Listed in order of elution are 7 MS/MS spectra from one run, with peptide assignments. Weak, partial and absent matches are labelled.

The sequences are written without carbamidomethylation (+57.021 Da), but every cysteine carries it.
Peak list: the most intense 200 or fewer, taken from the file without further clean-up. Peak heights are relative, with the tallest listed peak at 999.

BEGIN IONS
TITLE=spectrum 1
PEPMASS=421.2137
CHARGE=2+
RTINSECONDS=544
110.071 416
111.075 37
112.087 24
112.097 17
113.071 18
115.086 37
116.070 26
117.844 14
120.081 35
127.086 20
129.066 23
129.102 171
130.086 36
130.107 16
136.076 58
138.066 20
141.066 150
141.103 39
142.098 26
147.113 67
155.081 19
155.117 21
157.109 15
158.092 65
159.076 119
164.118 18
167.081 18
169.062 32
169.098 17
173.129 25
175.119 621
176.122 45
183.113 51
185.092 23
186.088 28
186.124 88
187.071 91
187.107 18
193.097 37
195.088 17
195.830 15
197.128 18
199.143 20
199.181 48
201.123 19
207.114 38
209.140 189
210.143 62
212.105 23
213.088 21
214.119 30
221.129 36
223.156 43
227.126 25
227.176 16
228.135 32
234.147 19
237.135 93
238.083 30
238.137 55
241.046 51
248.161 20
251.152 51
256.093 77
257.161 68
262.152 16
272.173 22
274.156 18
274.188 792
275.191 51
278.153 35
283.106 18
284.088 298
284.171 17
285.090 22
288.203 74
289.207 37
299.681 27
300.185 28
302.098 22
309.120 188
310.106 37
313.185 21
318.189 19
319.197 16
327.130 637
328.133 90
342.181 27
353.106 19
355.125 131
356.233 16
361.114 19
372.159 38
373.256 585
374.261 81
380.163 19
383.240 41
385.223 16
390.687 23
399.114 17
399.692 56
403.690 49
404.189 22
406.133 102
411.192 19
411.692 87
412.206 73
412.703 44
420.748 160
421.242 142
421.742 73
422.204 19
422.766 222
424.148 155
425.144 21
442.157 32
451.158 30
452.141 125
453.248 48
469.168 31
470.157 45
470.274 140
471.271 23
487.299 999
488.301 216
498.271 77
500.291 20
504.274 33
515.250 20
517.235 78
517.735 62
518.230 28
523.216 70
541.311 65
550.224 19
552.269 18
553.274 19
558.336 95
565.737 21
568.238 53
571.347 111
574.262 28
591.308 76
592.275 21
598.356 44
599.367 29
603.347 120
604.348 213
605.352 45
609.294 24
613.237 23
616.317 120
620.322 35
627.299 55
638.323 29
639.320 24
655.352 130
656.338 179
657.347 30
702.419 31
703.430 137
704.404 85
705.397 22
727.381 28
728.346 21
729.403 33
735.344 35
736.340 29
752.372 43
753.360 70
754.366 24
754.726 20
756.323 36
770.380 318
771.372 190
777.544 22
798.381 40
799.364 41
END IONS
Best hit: ADD[Dehydrated]ANVVR
Assignment confidence: 90%
Lower-ranked matches: -
Modified residues: dehydration on D3
Error: +4.6 ppm
Explained intensity: 49%
Protein: Collagen alpha-1(I) chain (Col1a1, P11087)
Location: 1207-1214
Taxon: Mus musculus
Annotation: 175.119 y(1) +R, 274.188 y(2) +V, 373.256 y(3) +V, 487.299 y(4) +N, 558.336 y(5) +A, 655.352 y(6) +D[Dehydrated], 770.380 y(7) +D, 187.071 b(2) +AD, 284.088 b(3) +D[Dehydrated], 355.125 b(4) +A, 469.168 b(5) +N, 568.238 b(6) +V, 157.109 y(1)-H2O, 158.092 y(1)-NH3, 257.161 y(2)-NH3, 356.233 y(3)-NH3, 470.274 y(4)-NH3, 541.311 y(5)-NH3, 638.323 y(6)-NH3, 752.372 y(7)-H2O, 753.360 y(7)-NH3, 169.062 b(2)-H2O, 451.158 b(5)-H2O, 452.141 b(5)-NH3, 550.224 b(6)-H2O, 159.076 a(2), 256.093 a(3), 327.130 a(4), 412.206 prec-H2O^2, 186.088 int AN, 186.124 int NV-CO, 199.143 int VV, 214.119 int NV, 283.106 int D[Dehydrated]AN, 313.185 int NVV, 112.087 immonium R-NH3, 176.122 y(1) isotope, 275.191 y(2) isotope, 285.090 b(3) isotope, 328.133 a(4) isotope, 374.261 y(3) isotope, 488.301 y(4) isotope, 754.366 y(7)-NH3 isotope

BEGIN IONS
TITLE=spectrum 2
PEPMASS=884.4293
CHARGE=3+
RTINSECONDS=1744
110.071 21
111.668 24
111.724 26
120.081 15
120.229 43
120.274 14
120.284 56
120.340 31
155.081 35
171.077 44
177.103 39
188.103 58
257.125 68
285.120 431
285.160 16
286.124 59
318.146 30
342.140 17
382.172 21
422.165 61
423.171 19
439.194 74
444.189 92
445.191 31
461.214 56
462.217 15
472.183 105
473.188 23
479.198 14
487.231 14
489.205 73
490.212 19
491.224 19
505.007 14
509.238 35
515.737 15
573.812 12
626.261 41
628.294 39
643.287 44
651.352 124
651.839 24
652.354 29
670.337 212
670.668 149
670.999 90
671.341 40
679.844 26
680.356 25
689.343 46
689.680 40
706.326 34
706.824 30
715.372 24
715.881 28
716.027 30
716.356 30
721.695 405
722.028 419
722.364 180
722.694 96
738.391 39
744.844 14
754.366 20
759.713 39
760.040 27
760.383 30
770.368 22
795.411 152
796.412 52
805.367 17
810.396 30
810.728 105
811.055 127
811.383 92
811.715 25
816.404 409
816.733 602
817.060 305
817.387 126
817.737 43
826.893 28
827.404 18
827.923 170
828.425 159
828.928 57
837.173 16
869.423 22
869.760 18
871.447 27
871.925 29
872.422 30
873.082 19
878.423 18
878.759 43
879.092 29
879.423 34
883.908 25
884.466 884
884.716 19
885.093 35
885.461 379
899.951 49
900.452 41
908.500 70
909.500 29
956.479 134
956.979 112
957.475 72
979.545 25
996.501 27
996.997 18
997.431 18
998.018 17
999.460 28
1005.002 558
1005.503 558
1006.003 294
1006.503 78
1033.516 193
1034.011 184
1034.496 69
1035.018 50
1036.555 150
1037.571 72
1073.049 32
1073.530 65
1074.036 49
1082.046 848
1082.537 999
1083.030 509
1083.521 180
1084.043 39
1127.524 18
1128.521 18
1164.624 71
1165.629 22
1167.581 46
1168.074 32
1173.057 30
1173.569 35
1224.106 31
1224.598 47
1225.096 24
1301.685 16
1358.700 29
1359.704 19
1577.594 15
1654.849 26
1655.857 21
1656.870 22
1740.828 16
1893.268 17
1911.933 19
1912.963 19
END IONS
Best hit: GFP[Oxidation]GNPGPP[Oxidation]GSPGAAGHQGAIGSPGPAGPR
Assignment confidence: 90%
Lower-ranked matches: -
Modified residues: oxidation on P3 and oxidation on P9
Error: +0.9 ppm
Explained intensity: 53%
Protein: Collagen alpha-1(III) chain (Col3a1, P08121)
Location: 1109-1138
Taxon: Mus musculus
Annotation: 651.352 y(7), 738.391 y(8) +S, 795.411 y(9) +G, 908.500 y(10) +I, 979.545 y(11) +A, 1036.555 y(12) +G, 1164.624 y(13) +Q, 1301.685 y(14) +H, 1358.700 y(15) +G, 679.844 y(15)^2, 715.372 y(16)^2 +A, 1654.849 y(19) +PGA, 827.923 y(19)^2, 871.447 y(20)^2 +S, 899.951 y(21)^2 +G, 1911.933 y(22) +P[Oxidation], 956.479 y(22)^2, 1005.002 y(23)^2 +P, 1033.516 y(24)^2 +G, 1082.046 y(25)^2 +P, 1167.581 y(27)^2 +GN, 1224.106 y(28)^2 +P[Oxidation], 816.404 y(28)^3, 318.146 b(3) +GFP[Oxidation], 489.205 b(5) +GN, 643.287 b(7) +PG, 997.431 b(11), 573.812 y(13)-H2O^2, 996.501 y(23)-NH3^2, 1073.049 y(25)-H2O^2, 1073.530 y(25)-NH3^2, 472.183 b(5)-NH3, 626.261 b(7)-NH3, 177.103 a(2), 461.214 a(5), 878.423 prec-H2O^3, 878.759 prec-NH3^3, 155.081 int PG, 171.077 int P[Oxidation]G, 257.125 int QGA, 285.120 int P[Oxidation]GN, 382.172 int P[Oxidation]GNP, 439.194 int P[Oxidation]GNPG, 509.238 int PGPP[Oxidation]GS, 110.071 immonium H, 120.081 immonium F, 286.124 int P[Oxidation]GN isotope, 462.217 a(5) isotope, 473.188 b(5)-NH3 isotope, 490.212 b(5) isotope, 652.354 y(7) isotope, 796.412 y(9) isotope, 816.733 y(28)^3 isotope, 817.060 y(28)^3 2nd isotope, 828.425 y(19)^2 isotope, 828.928 y(19)^2 2nd isotope, 879.092 prec-NH3^3 isotope, 879.423 prec-NH3^3 2nd isotope, 900.452 y(21)^2 isotope, 909.500 y(10) isotope, 956.979 y(22)^2 isotope, 957.475 y(22)^2 2nd isotope, 996.997 y(23)-NH3^2 isotope, 1005.503 y(23)^2 isotope, 1006.003 y(23)^2 2nd isotope, 1006.503 y(23)^2 3rd isotope, 1034.011 y(24)^2 isotope, 1074.036 y(25)-NH3^2 isotope, 1165.629 y(13) isotope, 1168.074 y(27)^2 isotope, 1224.598 y(28)^2 isotope, 1225.096 y(28)^2 2nd isotope, 1359.704 y(15) isotope, 1655.857 y(19) isotope, 1656.870 y(19) 2nd isotope

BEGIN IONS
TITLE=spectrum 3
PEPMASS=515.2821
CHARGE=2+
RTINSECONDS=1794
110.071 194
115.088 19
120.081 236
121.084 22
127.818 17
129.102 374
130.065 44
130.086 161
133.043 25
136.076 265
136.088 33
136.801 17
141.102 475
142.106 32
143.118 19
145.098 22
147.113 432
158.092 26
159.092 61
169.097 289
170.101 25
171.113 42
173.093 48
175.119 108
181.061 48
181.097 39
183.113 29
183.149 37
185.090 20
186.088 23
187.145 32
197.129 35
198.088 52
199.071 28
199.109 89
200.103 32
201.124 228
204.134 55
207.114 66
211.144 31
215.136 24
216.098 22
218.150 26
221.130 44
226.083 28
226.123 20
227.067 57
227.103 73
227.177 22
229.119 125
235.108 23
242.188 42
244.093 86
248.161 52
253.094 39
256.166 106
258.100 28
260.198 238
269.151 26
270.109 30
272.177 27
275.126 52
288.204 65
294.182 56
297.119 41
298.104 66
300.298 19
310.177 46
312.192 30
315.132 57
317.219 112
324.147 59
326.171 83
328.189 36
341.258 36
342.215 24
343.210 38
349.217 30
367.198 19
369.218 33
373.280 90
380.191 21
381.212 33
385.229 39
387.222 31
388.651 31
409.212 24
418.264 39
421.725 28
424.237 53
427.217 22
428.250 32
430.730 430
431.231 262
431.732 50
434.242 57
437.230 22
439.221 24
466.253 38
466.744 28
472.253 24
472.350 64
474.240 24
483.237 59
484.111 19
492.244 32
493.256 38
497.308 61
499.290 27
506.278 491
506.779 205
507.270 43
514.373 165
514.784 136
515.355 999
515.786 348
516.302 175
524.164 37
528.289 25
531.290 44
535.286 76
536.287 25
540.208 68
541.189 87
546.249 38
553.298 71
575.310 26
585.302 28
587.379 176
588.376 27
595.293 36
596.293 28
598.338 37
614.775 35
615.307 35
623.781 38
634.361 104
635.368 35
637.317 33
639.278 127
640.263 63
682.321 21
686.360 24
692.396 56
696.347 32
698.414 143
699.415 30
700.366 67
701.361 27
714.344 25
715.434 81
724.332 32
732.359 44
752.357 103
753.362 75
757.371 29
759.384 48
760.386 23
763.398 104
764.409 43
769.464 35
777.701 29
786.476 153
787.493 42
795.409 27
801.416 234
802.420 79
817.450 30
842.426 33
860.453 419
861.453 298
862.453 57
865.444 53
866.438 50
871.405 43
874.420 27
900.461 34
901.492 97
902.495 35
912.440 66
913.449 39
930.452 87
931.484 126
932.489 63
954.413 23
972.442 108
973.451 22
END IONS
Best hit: QN[Deamidated]AQDVLLK
Assignment confidence: 99%
Lower-ranked matches: -
Modified residues: deamidation on N2
Error: -0.6 ppm
Explained intensity: 26%
Protein: Laminin subunit beta-1 (Lamb1, P02469)
Location: 1477-1485
Taxon: Mus musculus
Annotation: 147.113 y(1) +K, 260.198 y(2) +L, 373.280 y(3) +L, 472.350 y(4) +V, 587.379 y(5) +D, 715.434 y(6) +Q, 786.476 y(7) +A, 901.492 y(8) +N[Deamidated], 244.093 b(2) +QN[Deamidated], 315.132 b(3) +A, 129.102 y(1)-H2O, 130.086 y(1)-NH3, 242.188 y(2)-H2O, 698.414 y(6)-NH3, 349.217 y(6)-H2O^2, 385.229 y(7)-NH3^2, 226.083 b(2)-H2O, 227.067 b(2)-NH3, 297.119 b(3)-H2O, 298.104 b(3)-NH3, 540.208 b(5)-H2O, 541.189 b(5)-NH3, 639.278 b(6)-H2O, 640.263 b(6)-NH3, 752.357 b(7)-H2O, 865.444 b(8)-H2O, 216.098 a(2), 506.278 prec-H2O^2, 328.189 int DVL, 506.779 prec-H2O^2 isotope, 699.415 y(6)-NH3 isotope, 753.362 b(7)-H2O isotope, 902.495 y(8) isotope

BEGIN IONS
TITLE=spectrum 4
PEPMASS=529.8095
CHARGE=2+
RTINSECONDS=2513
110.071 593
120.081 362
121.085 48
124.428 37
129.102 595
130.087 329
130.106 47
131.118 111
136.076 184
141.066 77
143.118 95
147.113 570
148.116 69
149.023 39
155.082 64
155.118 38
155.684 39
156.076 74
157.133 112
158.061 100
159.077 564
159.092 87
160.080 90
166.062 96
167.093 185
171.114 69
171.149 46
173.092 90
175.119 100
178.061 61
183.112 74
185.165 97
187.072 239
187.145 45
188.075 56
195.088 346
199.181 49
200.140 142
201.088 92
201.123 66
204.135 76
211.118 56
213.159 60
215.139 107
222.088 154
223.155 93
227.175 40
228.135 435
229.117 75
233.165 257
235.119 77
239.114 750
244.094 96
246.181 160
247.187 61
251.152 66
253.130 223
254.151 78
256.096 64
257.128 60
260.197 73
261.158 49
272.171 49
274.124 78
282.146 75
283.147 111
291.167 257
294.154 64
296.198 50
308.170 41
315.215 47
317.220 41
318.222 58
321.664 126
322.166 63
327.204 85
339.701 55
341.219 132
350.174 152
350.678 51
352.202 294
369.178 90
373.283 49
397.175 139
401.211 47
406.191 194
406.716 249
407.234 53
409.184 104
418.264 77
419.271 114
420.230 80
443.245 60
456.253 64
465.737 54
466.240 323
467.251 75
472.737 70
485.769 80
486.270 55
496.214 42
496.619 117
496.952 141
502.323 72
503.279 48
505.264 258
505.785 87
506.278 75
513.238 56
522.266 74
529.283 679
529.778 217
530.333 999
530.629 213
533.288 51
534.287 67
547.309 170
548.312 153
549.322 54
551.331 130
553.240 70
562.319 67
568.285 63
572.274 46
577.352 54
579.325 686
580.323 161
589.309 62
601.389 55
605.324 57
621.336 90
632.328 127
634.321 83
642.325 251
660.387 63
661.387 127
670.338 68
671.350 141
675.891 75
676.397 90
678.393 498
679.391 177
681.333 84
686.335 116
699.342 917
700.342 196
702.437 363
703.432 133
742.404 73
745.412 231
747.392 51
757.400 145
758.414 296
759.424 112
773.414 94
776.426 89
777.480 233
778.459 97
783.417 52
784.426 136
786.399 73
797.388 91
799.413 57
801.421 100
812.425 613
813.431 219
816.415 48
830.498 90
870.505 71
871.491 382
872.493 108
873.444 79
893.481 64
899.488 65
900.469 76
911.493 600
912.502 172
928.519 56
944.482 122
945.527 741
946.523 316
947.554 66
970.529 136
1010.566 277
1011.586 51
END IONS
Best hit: IN[Deamidated]QTVEILK
Assignment confidence: 70%
Lower-ranked matches: -
Annotation: 147.113 y(1) +K, 260.197 y(2) +L, 373.283 y(3) +I, 502.323 y(4) +E, 601.389 y(5) +V, 702.437 y(6) +T, 830.498 y(7) +Q, 945.527 y(8) +N[Deamidated], 229.117 b(2) +IN[Deamidated], 686.335 b(6), 799.413 b(7) +I, 129.102 y(1)-H2O, 130.087 y(1)-NH3, 407.234 y(7)-NH3^2, 201.123 a(2), 130.106 y(1)-H2O isotope, 148.116 y(1) isotope, 946.523 y(8) isotope

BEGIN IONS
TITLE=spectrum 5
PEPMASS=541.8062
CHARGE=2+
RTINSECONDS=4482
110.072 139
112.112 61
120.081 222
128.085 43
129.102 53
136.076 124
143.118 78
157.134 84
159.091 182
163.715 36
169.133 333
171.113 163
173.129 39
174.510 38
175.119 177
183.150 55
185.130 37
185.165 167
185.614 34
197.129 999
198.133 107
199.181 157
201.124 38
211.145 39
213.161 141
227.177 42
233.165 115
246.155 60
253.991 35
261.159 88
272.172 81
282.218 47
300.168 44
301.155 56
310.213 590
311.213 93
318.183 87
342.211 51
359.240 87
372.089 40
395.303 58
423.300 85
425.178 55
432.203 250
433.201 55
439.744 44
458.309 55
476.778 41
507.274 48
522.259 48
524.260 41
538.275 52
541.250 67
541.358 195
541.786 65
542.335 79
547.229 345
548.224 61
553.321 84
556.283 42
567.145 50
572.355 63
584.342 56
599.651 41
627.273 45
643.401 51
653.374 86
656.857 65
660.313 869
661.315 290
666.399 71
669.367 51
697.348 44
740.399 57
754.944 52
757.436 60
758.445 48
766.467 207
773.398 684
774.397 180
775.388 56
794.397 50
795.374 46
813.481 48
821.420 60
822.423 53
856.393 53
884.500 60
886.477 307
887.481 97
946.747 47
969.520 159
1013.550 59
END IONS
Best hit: [Delta:H(2)C(2)]-LGLLLDCPR
Assignment confidence: 65%
Lower-ranked matches: -
Annotation: 175.119 y(1) +R, 272.172 y(2) +P, 432.203 y(3) +C, 547.229 y(4) +D, 660.313 y(5) +L, 773.398 y(6) +L, 886.477 y(7) +L, 197.129 b(2) +[Delta:H(2)C(2)]-LG, 310.213 b(3) +L, 423.300 b(4) +L, 112.112 a(1), 169.133 a(2), 282.218 a(3), 395.303 a(4), 143.118 int GL-CO, 171.113 int GL, 199.181 int LL-CO, 227.177 int LL, 198.133 b(2) isotope, 311.213 b(3) isotope, 661.315 y(5) isotope, 774.397 y(6) isotope, 887.481 y(7) isotope

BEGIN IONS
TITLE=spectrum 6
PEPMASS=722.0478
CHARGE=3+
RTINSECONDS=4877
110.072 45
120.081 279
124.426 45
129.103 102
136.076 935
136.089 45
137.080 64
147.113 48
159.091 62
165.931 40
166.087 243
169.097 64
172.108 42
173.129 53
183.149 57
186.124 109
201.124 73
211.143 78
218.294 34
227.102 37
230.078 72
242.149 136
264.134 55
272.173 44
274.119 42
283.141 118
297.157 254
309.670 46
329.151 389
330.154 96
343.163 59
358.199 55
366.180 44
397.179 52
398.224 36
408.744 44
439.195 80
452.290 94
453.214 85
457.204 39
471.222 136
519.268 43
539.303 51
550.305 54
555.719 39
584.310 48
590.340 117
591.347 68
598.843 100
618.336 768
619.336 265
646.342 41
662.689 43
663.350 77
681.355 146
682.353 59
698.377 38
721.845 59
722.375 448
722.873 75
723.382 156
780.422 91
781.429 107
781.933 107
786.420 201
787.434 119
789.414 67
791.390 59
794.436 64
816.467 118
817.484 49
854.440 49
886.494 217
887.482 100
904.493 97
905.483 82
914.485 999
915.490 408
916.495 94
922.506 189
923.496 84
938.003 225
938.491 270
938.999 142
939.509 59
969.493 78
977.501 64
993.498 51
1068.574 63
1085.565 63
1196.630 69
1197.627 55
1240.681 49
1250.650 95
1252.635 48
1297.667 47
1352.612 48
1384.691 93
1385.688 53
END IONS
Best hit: RFQSVPAQPGQTSPLLQYF
Assignment confidence: 99%
Lower-ranked matches: -
Modified residues: none
Error: +4.7 ppm
Explained intensity: 58%
Annotation: 166.087 y(1) +F, 329.151 y(2) +Y, 457.204 y(3) +Q, 780.422 y(6) +PLL, 1250.650 y(11), 519.268 b(4), 618.336 b(5) +V, 309.670 b(5)^2, 358.199 b(6)^2 +P, 786.420 b(7) +A, 914.485 b(8) +Q, 1068.574 b(10) +PG, 1196.630 b(11) +Q, 1297.667 b(12) +T, 1384.691 b(13) +S, 439.195 y(3)-H2O, 698.377 b(6)-NH3, 789.414 b(15)-NH3^2, 590.340 a(5), 886.494 a(8), 169.097 int PA, 183.149 int PL-CO, 211.143 int PL, 242.149 int LQ, 283.141 int QPG, 297.157 int PAQ, 452.290 int PLLQ, 471.222 int PGQTS, 120.081 immonium F, 136.076 immonium Y, 137.080 immonium Y isotope, 330.154 y(2) isotope, 591.347 a(5) isotope, 619.336 b(5) isotope, 915.490 b(8) isotope, 916.495 b(8) 2nd isotope, 1197.627 b(11) isotope, 1385.688 b(13) isotope

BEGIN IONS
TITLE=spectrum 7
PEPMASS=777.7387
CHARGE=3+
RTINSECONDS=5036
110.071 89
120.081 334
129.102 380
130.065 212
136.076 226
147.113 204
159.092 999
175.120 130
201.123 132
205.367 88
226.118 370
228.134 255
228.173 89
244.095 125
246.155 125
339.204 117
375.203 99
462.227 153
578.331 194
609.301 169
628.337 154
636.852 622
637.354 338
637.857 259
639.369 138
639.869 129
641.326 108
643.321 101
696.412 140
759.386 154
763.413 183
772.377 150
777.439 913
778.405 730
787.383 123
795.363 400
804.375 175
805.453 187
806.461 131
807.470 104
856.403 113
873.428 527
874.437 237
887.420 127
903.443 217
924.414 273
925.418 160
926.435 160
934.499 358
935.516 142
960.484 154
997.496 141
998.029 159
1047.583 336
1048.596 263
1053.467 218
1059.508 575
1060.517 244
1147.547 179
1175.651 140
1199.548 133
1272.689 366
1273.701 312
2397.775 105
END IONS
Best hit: KVN[Deamidated]ESSLNWPQLENIGNFIK
Assignment confidence: 85%
Lower-ranked matches: -
Modified residues: deamidation on N3
Error: +1.5 ppm
Explained intensity: 55%
Protein: Calponin-3 (Cnn3, Q9DAW9)
Location: 72-91
Taxon: Mus musculus
Annotation: 147.113 y(1) +K, 578.331 y(5), 805.453 y(7) +NI, 934.499 y(8) +E, 1047.583 y(9) +L, 1175.651 y(10) +Q, 1272.689 y(11) +P, 636.852 y(11)^2, 228.173 b(2) +KV, 759.386 b(7), 873.428 b(8) +N, 1059.508 b(9) +W, 129.102 y(1)-H2O, 628.337 y(11)-NH3^2, 856.403 b(8)-NH3, 201.123 int SL, 226.118 int PQ, 228.134 int LN, 244.095 int EN, 339.204 int PQL, 375.203 int NFI, 120.081 immonium F, 159.092 immonium W, 637.354 y(11)^2 isotope, 637.857 y(11)^2 2nd isotope, 806.461 y(7) isotope, 807.470 y(7) 2nd isotope, 874.437 b(8) isotope, 1060.517 b(9) isotope, 1273.701 y(11) isotope

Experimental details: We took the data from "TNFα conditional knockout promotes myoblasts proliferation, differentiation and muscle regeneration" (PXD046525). Sample organism: Mus musculus. Conditions of this sample: material: primary myoblasts; genotype: floxed control (Tnf flox); time: 2 days differentiation; extract: nuclear protein fraction. The digestion used trypsin. Acquisition: HCD on Orbitrap Exploris 480.